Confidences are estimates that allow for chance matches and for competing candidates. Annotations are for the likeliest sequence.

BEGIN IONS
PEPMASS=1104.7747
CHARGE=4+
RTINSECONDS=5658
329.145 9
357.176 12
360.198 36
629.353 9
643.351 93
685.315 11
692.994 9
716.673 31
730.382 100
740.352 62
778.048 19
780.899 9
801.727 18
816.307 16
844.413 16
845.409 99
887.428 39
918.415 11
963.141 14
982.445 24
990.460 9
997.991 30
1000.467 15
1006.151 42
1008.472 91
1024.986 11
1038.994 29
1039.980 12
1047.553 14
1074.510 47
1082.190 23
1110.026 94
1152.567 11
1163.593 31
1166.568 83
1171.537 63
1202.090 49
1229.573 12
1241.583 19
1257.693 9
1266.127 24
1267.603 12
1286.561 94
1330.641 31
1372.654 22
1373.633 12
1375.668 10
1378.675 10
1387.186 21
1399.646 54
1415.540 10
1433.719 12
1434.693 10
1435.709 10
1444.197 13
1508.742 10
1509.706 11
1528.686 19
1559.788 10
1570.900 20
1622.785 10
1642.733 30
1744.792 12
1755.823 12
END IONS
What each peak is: 360.198 [y3], 643.351 [y6], 730.382 [y7], 845.409 [y8], 1008.472 [y9], 1171.537 [y10], 1286.561 [y11], 1399.646 [y12], 1528.686 [y13], 1642.733 [y14], 1755.823 [y15], 816.307 [b7], 918.415 [b16++], 982.445 [b17++], 1038.994 [b18++], 692.994 [b18+++], 1074.510 [b19++], 716.673 [b19+++], 1110.026 [b20++], 740.352 [b20+++], 1166.568 [b21++], 778.048 [b21+++], 1202.090 [b22++], 801.727 [b22+++], 1266.127 [b23++], 844.413 [b23+++], 1330.641 [b24++], 887.428 [b24+++], 1387.186 [b25++], 1444.197 [b26++], 963.141 [b26+++], 1006.151 [b27+++], 1622.785 [b29++], 1082.190 [b29+++], 990.460 [y9-H2O], 1378.675 [b25-NH3++], 329.145 [internal-AQE], 357.176 [internal-VEQ]
Sequence: HEAFESDLAAHQDRVEQIAAIAQELNELDYYDSPSVNAR isolated at M+1
Confidence: 90%
Molecular formula: C190H288N54O68
Intensity explained: 81%
Bonds covered: 20 of 38
From protein: Alpha-actinin-1 (ACTN1, P12814)
Protein positions: 437-475
Stretches of unproven order: H1-D7, L8-E16, P34-V36, N37-R39

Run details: Source species: Homo sapiens. Experimental condition: material: lung tissue; clinical group: lung adenocarcinoma tumor; method: nanoLC-MS/MS, Q Exactive Plus, data-dependent, label-free. The protease here was trypsin. The peptide ions were fragmented by HCD.